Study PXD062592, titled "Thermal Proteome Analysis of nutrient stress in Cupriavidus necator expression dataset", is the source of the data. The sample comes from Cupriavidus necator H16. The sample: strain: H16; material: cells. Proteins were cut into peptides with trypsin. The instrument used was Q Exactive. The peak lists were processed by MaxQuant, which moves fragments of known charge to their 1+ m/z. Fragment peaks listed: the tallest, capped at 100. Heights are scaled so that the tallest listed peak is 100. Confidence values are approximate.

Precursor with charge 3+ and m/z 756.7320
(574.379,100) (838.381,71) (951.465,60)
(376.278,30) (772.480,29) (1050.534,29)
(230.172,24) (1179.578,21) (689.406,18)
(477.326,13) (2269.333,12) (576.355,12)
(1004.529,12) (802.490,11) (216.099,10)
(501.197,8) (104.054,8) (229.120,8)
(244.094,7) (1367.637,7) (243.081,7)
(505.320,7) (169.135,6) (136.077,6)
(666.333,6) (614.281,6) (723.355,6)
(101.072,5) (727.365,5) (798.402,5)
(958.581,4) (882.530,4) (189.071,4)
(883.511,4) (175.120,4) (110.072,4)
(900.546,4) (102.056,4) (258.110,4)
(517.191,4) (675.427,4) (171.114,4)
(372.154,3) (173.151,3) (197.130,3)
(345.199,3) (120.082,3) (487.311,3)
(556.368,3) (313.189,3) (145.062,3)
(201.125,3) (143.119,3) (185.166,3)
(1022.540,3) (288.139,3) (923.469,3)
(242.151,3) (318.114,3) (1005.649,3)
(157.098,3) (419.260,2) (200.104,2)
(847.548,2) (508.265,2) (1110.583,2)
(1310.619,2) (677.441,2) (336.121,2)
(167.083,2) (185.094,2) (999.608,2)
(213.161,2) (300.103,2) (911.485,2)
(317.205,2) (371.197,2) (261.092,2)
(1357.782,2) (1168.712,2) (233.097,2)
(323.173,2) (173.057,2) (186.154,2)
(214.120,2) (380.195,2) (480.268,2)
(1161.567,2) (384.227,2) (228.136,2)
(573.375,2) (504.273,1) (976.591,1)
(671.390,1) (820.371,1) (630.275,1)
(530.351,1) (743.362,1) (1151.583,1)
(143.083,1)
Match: [TMT6plex]-SGEYGDLVEMGVLDPTK[TMT6plex]
Estimated probability: 0.99
Molecular formula: C94[13C]8H164N20[15N]2O33S
Monoisotopic mass: 2267.1761 Da
Error: -0.8 ppm
Matched intensity: 67%
Bonds covered: 14 of 16
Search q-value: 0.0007
Protein's organism: Cupriavidus necator
Specificity: one end was not made by the enzyme
Order not fixed by the main ion series: G2-Y4
Fragment ions:
y1	376.278
y2	477.326
y3	574.379
y4	689.406
y5	802.490
y7	958.581
b1	317.205
b4	666.333
b5	723.355
b6	838.381
b7	951.465
b8	1050.534
b9	1179.578
b10	1310.619
b11	1367.637
y3-H2O	556.368
y4-H2O	671.390
b6-H2O	820.371
b9-H2O	1161.567
a7	923.469
a8	1022.540
a9	1151.583
internal GD-CO	145.062
internal GV	157.098
internal GD	173.057
internal LV-CO	185.166
internal MG	189.071
internal DL-CO	201.125
internal LV	213.161
internal DL	229.120
internal EM-CO	233.097
internal EM-H2O	243.081
internal EM	261.092
internal MGV	288.139
internal EMG-H2O	300.103
internal EMG	318.114
internal YGD	336.121
imm. E	102.056
imm. M	104.054
imm. Y	136.077
intact tag	230.172